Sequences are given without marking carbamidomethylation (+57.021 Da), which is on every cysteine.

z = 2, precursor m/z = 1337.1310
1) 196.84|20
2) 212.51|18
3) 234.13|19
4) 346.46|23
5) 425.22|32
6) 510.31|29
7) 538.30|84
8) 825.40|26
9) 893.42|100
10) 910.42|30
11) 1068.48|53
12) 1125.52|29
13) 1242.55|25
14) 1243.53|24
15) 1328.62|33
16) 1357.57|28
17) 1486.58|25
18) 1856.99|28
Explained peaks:
893.42  y8
1242.55  y11
1357.57  y12
1486.58  y13
1068.48  y19++
425.22  b4
538.30  b5
910.42  b17-H2O++
510.31  a5
1328.62  p-NH3++
Possible identities:
  SLSHLPLHSSKEDAYDGVTSENMR - 90%
Chemical formula: C112H177N33O41S
Calculated monoisotopic mass: 2672.2500 Da
Cleavages seen: 6 of 23
Source protein: Transmembrane protein 106B (TMEM106B, Q9NUM4)
Organism: Homo sapiens
Neutral mass: 2672.247 Da
Residues whose order the peaks leave open: S1-H4, P6-K11, A14-D16, G17-R24

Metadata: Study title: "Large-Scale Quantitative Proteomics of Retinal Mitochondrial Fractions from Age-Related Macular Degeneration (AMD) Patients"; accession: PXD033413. The sample was taken from Homo sapiens. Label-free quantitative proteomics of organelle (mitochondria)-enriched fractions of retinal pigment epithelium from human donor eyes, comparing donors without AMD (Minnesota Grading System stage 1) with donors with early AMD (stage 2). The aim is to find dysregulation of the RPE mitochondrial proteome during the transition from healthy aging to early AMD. Conditions of this sample: material: retinal pigment epithelium, organelle-enriched fraction; clinical group: early AMD (Minnesota Grading System stage 2). enzyme=trypsin. Spectrometer: Orbitrap Fusion Lumos.